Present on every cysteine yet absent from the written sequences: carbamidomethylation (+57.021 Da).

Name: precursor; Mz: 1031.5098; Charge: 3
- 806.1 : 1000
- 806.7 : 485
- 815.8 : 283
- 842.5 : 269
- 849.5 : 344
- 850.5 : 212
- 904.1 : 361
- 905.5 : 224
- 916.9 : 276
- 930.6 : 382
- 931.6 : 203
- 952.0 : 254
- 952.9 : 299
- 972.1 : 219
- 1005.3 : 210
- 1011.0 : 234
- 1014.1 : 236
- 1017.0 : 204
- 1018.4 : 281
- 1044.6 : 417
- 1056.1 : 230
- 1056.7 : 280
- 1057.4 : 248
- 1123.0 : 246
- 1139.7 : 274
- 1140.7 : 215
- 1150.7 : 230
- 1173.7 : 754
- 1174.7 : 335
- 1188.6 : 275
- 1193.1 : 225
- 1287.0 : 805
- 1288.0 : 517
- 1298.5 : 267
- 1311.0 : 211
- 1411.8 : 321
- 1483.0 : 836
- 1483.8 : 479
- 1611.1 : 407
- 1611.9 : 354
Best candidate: YGKDATNVGDEGGFAPNILENN[Deamidated]EALELLK - 65% or YGKDATNVGDEGGFAPNILEN[Deamidated]NEALELLK - 20%
The fragments leave the site open.
Protein match: Beta-enolase (Eno3, P21550) | Protein's organism: Mus musculus
Explained peaks for the leading candidate:
806.1 y14^2
1483.0 b15
1287.0 y11
1173.7 y10
1288.0 y11 isotope
1483.8 b15 isotope
1044.6 y9
1611.1 y14
930.6 y8
904.1 b18^2
1611.9 y14 isotope
849.5 b8
1174.7 y10 isotope
1411.8 b14
815.8 y7
1139.7 b22^2
1123.0 y21^2
1150.7 b11
972.1 y18^2
850.5 b8 isotope
931.6 y8 isotope

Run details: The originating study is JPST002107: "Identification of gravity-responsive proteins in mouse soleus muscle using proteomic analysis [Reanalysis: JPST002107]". Sample origin: Mus musculus. Enzymatic digestion was performed using trypsin. Acquired on LTQ Orbitrap Elite with CID. MS2 resolution: low (0.5 m/z tolerance).